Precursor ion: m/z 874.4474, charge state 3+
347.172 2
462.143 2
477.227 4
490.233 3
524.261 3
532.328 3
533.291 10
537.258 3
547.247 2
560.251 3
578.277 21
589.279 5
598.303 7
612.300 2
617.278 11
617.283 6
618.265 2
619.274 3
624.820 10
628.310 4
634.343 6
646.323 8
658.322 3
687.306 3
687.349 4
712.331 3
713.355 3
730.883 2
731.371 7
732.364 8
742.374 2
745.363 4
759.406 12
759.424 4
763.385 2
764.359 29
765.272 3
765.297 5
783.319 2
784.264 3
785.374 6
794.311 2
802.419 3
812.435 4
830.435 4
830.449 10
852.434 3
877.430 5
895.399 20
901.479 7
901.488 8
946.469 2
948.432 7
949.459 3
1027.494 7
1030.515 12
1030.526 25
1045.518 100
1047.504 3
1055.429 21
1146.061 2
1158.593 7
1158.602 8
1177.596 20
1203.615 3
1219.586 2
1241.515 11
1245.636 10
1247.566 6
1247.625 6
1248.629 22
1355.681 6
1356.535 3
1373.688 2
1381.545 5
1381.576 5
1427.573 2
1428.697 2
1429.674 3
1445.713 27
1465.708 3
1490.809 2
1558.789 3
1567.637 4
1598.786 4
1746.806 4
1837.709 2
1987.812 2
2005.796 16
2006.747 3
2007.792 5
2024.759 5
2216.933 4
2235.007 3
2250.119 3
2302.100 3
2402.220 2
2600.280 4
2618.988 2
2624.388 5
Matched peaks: y5 (533.291); y6 (634.343); y7 (763.385); y8 (877.430); y10 (1045.518); y11 (1158.602); y12 (1245.636); y13 (1373.688); y13++ (687.349); b6 (646.323); b7 (759.406); b8 (830.449); b9 (901.479); b10 (1030.526); b11 (1177.596); b12 (1248.629); y10-H2O (1027.494); y13-H2O (1355.681); b6-H2O (628.310); b7-NH3 (742.374); b8-H2O (812.435); b14-H2O (1445.713); b15-H2O (1558.789); internal-FAQ (347.172)
Putative peptide: M(+15.99)VNATLLAAEFAQSLPANETPSTTK
Reliability: almost certain, 99%
Formula: C113H185N29O40S | Calculated mass: 2620.3054 Da | Error: +5.7 ppm | Intensity explained: 43% | Cleavages seen: 14 of 24 | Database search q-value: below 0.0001 | Protein match: Peptidase T (pepT, A0A3M7TBY1) | Species: Chryseobacterium nematophagum | Order taken from the database: M1-L6, P16-A17, P21-K25

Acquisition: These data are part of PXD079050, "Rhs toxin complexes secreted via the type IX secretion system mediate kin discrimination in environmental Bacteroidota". Organism of origin: Chryseobacterium nematophagum. Sample details: material: culture supernatant (secreted proteins); time: overnight culture; extract: TCA precipitation. Proteins were digested with trypsin. Run on timsTOF HT.